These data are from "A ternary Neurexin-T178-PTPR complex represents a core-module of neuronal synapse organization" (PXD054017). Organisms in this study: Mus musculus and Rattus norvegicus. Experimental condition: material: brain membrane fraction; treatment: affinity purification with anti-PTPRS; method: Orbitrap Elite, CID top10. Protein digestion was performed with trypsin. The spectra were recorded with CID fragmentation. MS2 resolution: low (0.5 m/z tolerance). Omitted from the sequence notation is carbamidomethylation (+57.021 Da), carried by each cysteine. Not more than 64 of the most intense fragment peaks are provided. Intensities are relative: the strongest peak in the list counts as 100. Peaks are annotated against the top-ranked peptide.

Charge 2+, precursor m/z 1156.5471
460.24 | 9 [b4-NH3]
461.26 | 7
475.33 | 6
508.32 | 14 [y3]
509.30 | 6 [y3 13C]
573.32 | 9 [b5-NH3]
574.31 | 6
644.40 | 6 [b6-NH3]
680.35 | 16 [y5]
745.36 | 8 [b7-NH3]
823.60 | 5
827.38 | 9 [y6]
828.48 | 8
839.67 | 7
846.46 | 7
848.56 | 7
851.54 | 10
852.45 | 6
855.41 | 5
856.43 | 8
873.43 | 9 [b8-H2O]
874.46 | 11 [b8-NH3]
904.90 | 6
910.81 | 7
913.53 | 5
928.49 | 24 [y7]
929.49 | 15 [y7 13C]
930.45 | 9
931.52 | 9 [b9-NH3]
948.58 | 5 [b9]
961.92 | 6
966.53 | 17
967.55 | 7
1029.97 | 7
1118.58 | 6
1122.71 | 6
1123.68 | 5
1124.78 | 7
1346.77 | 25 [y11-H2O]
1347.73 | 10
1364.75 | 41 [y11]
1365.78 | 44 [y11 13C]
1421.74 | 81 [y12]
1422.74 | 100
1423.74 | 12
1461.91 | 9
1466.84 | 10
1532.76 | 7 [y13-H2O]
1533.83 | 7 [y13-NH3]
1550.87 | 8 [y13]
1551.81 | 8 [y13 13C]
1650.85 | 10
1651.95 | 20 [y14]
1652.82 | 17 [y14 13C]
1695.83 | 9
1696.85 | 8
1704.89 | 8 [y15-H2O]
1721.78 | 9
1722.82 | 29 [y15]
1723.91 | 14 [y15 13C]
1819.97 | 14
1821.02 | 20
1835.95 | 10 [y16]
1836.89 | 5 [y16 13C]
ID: QNAYIATQ(deam)GPLPETFGDFWR
ID confidence: fair, 70%
Alternative assignments: QN(deam)AYIATQGPLPETFGDFWR (speculative, 20%)